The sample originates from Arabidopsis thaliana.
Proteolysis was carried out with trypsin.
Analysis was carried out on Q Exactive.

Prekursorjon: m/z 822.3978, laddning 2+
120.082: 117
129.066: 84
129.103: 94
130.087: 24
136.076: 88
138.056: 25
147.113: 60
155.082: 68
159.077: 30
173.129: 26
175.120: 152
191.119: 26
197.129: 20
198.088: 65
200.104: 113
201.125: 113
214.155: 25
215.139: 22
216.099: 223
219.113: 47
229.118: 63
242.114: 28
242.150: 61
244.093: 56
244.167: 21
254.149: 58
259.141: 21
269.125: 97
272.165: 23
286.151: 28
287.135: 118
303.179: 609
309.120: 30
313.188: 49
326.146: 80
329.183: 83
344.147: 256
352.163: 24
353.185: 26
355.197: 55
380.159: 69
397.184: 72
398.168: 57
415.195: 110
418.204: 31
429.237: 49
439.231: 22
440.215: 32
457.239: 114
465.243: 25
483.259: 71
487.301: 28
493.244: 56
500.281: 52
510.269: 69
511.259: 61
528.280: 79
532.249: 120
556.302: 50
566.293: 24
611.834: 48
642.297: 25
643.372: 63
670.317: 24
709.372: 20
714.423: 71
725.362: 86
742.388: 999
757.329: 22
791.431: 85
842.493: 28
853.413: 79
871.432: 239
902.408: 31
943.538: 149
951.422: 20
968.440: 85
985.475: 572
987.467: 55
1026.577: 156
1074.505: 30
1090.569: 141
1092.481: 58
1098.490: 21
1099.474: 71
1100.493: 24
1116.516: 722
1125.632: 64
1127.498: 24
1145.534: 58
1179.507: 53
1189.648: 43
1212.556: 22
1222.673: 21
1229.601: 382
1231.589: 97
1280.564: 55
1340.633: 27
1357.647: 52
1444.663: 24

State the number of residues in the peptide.
Length: 15 residues.

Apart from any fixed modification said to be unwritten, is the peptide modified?
Nope.

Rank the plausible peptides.
#1 AGASQLMNEPLNDQR (0.99)

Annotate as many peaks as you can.
ion	m/z
b2	129.066
int. AS	159.077
y1	175.120
int. SQ-H2O	198.088
b3	200.104
int. QL-CO	214.155
int. SQ	216.099
int. QL	242.150
int. NE	244.093
a4	259.141
b4-H2O	269.125
y2-NH3	286.151
b4	287.135
y2	303.179
int. SQL	329.183
b5-H2O	397.184
b5-NH3	398.168
b5	415.195
y3	418.204
int. PLND	440.215
y8 2+	493.244
b6-H2O	510.269
b6-NH3	511.259
b6	528.280
y4	532.249
b7-NH3	642.297
y6-NH3	725.362
y6	742.388
y7-H2O	853.413
y7	871.432
b9	902.408
y8-NH3	968.440
y8	985.475
y9	1116.516
y10	1229.601
y11-NH3	1340.633

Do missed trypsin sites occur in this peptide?
No missed cleavages.

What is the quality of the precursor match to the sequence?
The mass error is +4.7 ppm, as the calculated m/z is 822.3939.

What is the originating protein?
3-dehydroquinate synthase, chloroplastic (DHQS, Q8VYV7), residues 59 to 73; the same sequence is also encoded elsewhere (other genes: 1).

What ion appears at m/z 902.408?
The peak at m/z 902.408 comes from b9, that is, the first 9 residues (AGASQLMNE), charge 1+.